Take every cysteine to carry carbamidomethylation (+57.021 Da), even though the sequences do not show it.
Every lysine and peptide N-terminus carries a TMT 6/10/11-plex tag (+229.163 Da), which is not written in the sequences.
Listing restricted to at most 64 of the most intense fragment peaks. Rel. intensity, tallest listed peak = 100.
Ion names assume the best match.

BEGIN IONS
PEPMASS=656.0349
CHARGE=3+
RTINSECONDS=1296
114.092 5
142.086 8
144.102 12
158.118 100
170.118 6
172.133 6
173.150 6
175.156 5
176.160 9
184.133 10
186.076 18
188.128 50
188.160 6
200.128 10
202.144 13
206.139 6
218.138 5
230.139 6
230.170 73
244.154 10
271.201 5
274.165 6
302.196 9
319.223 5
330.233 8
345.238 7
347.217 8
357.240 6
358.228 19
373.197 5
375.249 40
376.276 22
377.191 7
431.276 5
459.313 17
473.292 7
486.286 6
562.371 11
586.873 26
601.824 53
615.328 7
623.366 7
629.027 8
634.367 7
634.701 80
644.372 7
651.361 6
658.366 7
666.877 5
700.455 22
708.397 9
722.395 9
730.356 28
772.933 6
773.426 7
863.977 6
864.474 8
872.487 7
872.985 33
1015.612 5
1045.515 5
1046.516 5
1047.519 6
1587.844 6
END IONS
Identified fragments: 376.276: y(1), 358.228: b(1), 486.286: b(2), 615.328: b(3), 730.356: b(4), 601.824: b(6)^2+, 658.366: b(7)^2+, 722.395: b(8)^2+, 459.313: y(2)-CH4SO, 700.455: y(4)-CH4SO, 330.233: a(1), 634.701: prec-CH4SO^3+, 230.170: tag ion
Ranking:
- QQEDKDIQM(ox)K (confidence 0.99)
Molecular formula: C75[13C]12H147N18[15N]3O27S; Monoisotopic mass: 1965.0810 Da; Mass error: +1.0 ppm; Explained intensity: 38%; Neutral mass: 1965.083 Da

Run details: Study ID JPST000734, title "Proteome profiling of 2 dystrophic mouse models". The sample derives from Mus musculus. Sample details: strain: C57BL/6 background; material: tibialis anterior muscle; health: mixed: healthy and Duchenne muscular dystrophy models; multiplexed genotypes: wild type, mdx, mdx52 (3 mice each); fraction: IEF fraction 55. The sample was digested using trypsin. Instrument = Q Exactive; fragmentation = HCD.